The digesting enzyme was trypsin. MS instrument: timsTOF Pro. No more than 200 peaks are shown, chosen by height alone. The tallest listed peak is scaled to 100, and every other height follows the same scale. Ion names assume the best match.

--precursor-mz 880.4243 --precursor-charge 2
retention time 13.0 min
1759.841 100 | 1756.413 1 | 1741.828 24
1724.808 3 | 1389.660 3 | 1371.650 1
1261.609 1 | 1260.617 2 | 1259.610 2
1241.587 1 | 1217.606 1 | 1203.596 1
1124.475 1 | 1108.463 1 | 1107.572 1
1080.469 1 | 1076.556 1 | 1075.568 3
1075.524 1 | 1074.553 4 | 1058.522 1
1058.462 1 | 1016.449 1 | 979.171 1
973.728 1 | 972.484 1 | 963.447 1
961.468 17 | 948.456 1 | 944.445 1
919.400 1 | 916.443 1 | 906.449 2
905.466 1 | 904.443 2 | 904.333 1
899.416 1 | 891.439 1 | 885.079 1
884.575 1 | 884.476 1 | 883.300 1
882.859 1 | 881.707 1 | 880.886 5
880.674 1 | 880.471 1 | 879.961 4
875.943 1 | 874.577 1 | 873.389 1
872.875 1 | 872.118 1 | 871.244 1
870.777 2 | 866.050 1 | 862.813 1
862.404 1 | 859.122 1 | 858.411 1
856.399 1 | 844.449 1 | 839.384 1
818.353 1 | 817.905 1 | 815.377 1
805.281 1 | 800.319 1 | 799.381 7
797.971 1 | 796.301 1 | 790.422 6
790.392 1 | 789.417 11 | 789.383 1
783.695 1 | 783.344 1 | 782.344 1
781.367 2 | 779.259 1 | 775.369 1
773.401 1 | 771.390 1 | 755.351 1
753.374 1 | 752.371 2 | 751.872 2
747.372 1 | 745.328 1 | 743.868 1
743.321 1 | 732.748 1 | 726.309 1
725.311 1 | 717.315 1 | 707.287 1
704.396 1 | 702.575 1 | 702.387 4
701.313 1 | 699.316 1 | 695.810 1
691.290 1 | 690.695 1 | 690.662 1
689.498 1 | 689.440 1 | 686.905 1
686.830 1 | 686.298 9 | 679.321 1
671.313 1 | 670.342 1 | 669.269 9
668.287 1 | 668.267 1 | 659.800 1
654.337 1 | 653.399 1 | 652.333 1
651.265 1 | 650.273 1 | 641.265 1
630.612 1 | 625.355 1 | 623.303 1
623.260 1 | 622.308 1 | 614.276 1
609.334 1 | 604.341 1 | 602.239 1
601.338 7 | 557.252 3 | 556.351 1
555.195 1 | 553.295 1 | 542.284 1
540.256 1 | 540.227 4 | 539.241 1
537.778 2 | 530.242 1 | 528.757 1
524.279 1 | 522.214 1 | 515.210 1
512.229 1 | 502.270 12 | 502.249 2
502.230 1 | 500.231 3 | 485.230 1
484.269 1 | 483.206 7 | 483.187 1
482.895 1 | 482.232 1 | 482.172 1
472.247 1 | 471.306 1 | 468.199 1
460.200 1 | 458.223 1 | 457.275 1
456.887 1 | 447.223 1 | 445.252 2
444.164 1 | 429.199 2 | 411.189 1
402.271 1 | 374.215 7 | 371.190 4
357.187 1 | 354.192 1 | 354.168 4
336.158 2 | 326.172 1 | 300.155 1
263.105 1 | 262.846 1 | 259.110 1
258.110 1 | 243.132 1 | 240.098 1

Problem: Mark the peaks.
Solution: 374.215 = y3+, 445.252 = y4+, 502.270 = y5+, 601.338 = y6+, 702.387 = y7+, 789.417 = y8+, 904.443 = y9+, 961.468 = y10+, 1074.553 = y11+, 537.778 = y11++, 1203.596 = y12+, 1260.617 = y13+, 1389.660 = y14+, 751.872 = y15++, 258.110 = b2+, 371.190 = b3+, 500.231 = b4+, 557.252 = b5+, 686.298 = b6+, 799.381 = b7+, 856.399 = b8+, 1058.462 = b10+, 357.187 = y3-NH3+, 944.445 = y10-NH3+, 1371.650 = y14-H2O+, 240.098 = b2-H2O+, 354.168 = b3-NH3+, 483.206 = b4-NH3+, 539.241 = b5-H2O+, 540.227 = b5-NH3+, 668.287 = b6-H2O+, 669.269 = b6-NH3+, 781.367 = b7-H2O+, 782.344 = b7-NH3+, 839.384 = b8-NH3+, 771.390 = a7+, 1759.841 = precursor+, 243.132 = int. EL, 300.155 = int. LEG, 429.199 = int. ELEG, 752.371 = y15++ isotope, 790.422 = y8+ isotope

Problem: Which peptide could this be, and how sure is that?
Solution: {"QELEGEIGDSTVGAQAR": 0.99}

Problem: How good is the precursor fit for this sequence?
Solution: Error -2.5 ppm vs. calculated m/z 880.4265.